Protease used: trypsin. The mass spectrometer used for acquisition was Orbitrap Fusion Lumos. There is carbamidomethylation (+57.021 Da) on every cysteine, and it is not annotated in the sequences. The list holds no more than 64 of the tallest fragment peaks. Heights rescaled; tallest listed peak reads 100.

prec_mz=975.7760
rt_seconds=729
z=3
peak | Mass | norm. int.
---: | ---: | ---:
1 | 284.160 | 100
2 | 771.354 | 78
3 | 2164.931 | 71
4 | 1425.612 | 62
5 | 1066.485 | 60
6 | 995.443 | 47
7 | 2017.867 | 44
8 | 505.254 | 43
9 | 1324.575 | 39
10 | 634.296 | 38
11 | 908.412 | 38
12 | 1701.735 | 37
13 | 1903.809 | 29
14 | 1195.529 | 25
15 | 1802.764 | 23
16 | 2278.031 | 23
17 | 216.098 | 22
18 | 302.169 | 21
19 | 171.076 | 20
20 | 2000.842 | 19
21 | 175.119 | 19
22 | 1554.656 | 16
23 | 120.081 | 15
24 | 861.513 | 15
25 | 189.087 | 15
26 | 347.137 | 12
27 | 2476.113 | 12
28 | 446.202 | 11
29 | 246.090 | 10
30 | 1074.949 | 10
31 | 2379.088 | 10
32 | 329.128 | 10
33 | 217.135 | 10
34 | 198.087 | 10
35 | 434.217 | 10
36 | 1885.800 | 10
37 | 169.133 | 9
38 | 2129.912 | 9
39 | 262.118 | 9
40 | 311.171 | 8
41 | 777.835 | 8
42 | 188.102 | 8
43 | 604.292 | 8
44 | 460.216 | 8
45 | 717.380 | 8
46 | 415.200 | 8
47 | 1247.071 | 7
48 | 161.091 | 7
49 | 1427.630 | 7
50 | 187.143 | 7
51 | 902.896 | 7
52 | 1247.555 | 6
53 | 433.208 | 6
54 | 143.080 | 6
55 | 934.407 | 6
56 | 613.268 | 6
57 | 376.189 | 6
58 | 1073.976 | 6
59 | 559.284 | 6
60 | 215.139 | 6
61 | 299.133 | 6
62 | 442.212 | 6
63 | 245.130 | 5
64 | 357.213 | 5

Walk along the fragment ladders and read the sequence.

Neutral precursor mass: 2924.306 Da, from m/z 975.7760 at charge 3+.

y ladder as read from the C-terminus, with water plus a proton (19.018) as the base:
y1 175.119: +156.101 = R
y3 434.217: +259.098 = possibly C(+57.02) + V, or M + Q
y4 505.254: +71.037 = A
y5 634.296: +129.042 = E
y6 771.354: +137.058 = H
y7 908.412: +137.058 = H
y8 995.443: +87.031 = S
y9 1066.485: +71.042 = A
y10 1195.529: +129.044 = E
y11 1324.575: +129.046 = E
y12 1425.612: +101.037 = T
y13 1554.656: +129.044 = E
y14 1701.735: +147.079 = F
y15 1802.764: +101.029 = T
y16 1903.809: +101.045 = T
y18 2164.931: +261.122 = possibly F + N
y19 2278.031: +113.100 = L/I
y20 2379.088: +101.057 = T
MH+ minus the last y ion: 546.23 = a stretch of undetermined residues

Start at 1.007 (a proton) and follow the b series from the N-terminus:
b2 189.087: +188.080 = possibly G + M, or S + T
b3 302.169: +113.082 = L/I
b4 433.208: +131.039 = M

b 433.208 plus y 2379.088 differs from the neutral mass plus two protons by 114.02 = N

These steps get as far as {188.080}LMNTL{261.122}TTFETEEASHHEA{259.098}R, leaving the gaps open. I and L are not distinguished.

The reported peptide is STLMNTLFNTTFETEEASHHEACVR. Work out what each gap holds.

188.080 = ST (calculated 188.080)
261.122 = FN (calculated 261.111)
259.098 = C(cam)V (calculated 259.099)
Its calculated mass is 2924.307 Da, and the precursor gives 2924.306.

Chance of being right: 99%
Assigned peaks: 120.081 imm F; 161.091 a2; 171.076 b2-H2O; 175.119 y1; 187.143 internal-TL-CO; 188.102 internal-NT-CO; 189.087 b2; 198.087 internal-NT-H2O; 215.139 internal-TL; 216.098 internal-NT; 217.135 internal-LM-CO; 245.130 internal-LM; 246.090 internal-MN; 262.118 internal-FN; 284.160 b3-H2O; 302.169 b3; 329.128 internal-MNT-H2O; 347.137 internal-MNT; 415.200 b4-H2O; 433.208 b4; 434.217 y3; 446.202 y7-NH3++; 505.254 y4; 634.296 y5; 771.354 y6; 777.835 y13++; 908.412 y7; 995.443 y8; 1066.485 y9; 1073.976 y18-H2O++; 1195.529 y10; 1247.071 y21++; 1324.575 y11; 1425.612 y12; 1554.656 y13; 1701.735 y14; 1802.764 y15; 1885.800 y16-H2O; 1903.809 y16; 2000.842 b18-NH3; 2017.867 b18; 2164.931 y18; 2278.031 y19; 2379.088 y20; 2476.113 y21-NH3